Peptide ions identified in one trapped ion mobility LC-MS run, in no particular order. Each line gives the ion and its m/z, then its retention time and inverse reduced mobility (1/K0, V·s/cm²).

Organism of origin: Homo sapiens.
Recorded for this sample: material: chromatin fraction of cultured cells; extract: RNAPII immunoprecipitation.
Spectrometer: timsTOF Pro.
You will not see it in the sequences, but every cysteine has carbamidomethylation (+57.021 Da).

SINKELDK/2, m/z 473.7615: 11.9 min, 1/K0 0.822
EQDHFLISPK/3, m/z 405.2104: 18.4 min, 1/K0 0.773
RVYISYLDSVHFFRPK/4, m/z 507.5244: 28.9 min, 1/K0 0.789
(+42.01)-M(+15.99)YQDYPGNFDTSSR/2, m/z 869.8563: 24.9 min, 1/K0 1.044
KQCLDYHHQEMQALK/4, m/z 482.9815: 12.2 min, 1/K0 0.776
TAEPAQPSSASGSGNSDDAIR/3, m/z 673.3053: 11.6 min, 1/K0 0.818
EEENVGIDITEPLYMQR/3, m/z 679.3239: 33.5 min, 1/K0 0.891
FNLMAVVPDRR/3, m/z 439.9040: 29.0 min, 1/K0 0.763
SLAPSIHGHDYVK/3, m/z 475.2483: 13.4 min, 1/K0 0.774
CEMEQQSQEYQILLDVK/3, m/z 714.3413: 32.7 min, 1/K0 0.914
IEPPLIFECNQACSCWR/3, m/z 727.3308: 35.3 min, 1/K0 0.845
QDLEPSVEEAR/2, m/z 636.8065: 15.3 min, 1/K0 0.918
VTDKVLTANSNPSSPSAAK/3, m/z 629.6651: 12.0 min, 1/K0 0.850
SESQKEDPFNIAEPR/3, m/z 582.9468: 20.9 min, 1/K0 0.846
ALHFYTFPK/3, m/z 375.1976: 24.6 min, 1/K0 0.739
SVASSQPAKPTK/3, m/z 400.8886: 4.9 min, 1/K0 0.699
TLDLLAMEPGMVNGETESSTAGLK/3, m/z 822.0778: 37.5 min, 1/K0 1.031
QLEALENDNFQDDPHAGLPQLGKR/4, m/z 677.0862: 25.7 min, 1/K0 0.914
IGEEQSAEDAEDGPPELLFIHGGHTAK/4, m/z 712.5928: 27.7 min, 1/K0 0.907
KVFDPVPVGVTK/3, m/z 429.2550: 21.1 min, 1/K0 0.807
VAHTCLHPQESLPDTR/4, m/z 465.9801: 13.0 min, 1/K0 0.782
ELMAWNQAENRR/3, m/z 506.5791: 18.2 min, 1/K0 0.797
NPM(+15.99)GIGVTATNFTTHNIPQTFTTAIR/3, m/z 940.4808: 32.3 min, 1/K0 1.000
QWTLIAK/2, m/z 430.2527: 24.4 min, 1/K0 0.828
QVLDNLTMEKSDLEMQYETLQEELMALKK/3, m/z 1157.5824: 42.5 min, 1/K0 1.121
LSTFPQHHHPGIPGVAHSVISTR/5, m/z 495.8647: 17.4 min, 1/K0 0.830
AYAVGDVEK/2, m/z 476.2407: 13.1 min, 1/K0 0.808
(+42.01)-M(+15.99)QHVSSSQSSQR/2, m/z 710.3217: 5.4 min, 1/K0 0.934
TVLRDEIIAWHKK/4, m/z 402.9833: 18.8 min, 1/K0 0.742
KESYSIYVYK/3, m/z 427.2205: 17.9 min, 1/K0 0.723
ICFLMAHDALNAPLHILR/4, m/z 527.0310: 35.5 min, 1/K0 0.819
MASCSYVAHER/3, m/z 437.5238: 9.0 min, 1/K0 0.736
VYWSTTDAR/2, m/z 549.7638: 17.2 min, 1/K0 0.856
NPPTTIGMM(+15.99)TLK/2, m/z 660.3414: 21.4 min, 1/K0 0.953
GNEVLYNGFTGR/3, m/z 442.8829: 23.1 min, 1/K0 0.751
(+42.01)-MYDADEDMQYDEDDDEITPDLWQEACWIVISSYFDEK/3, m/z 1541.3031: 43.1 min, 1/K0 1.301
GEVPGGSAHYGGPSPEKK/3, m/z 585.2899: 9.4 min, 1/K0 0.845
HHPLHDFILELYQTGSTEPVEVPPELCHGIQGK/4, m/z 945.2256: 36.8 min, 1/K0 1.063
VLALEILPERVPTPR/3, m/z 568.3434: 32.9 min, 1/K0 0.810
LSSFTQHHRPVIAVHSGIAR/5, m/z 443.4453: 13.7 min, 1/K0 0.801
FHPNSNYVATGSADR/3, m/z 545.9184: 12.4 min, 1/K0 0.770
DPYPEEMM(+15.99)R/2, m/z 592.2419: 15.2 min, 1/K0 0.876
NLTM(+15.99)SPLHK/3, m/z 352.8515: 10.7 min, 1/K0 0.678
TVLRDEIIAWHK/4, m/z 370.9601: 22.6 min, 1/K0 0.698
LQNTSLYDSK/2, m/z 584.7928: 13.1 min, 1/K0 0.910
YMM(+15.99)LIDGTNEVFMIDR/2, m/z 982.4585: 38.1 min, 1/K0 1.136
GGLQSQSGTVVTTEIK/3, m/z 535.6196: 19.2 min, 1/K0 0.818
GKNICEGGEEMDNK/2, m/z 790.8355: 8.2 min, 1/K0 0.974
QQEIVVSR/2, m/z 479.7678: 12.1 min, 1/K0 0.820
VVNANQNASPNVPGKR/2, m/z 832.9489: 9.0 min, 1/K0 1.067
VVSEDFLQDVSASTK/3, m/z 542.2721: 29.9 min, 1/K0 0.807
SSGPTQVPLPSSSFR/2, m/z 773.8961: 24.4 min, 1/K0 1.001
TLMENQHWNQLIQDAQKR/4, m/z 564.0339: 26.5 min, 1/K0 0.828
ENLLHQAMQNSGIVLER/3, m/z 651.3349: 31.0 min, 1/K0 0.834
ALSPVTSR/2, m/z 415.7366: 11.1 min, 1/K0 0.761
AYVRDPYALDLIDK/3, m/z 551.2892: 28.2 min, 1/K0 0.806
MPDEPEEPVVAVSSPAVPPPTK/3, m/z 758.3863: 27.0 min, 1/K0 0.993
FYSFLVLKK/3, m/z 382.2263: 29.2 min, 1/K0 0.711
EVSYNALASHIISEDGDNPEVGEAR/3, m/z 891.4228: 29.4 min, 1/K0 0.948
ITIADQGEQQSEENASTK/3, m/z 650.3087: 13.6 min, 1/K0 0.856
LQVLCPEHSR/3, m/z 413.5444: 14.1 min, 1/K0 0.723
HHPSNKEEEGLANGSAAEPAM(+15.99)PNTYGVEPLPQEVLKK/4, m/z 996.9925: 21.6 min, 1/K0 1.091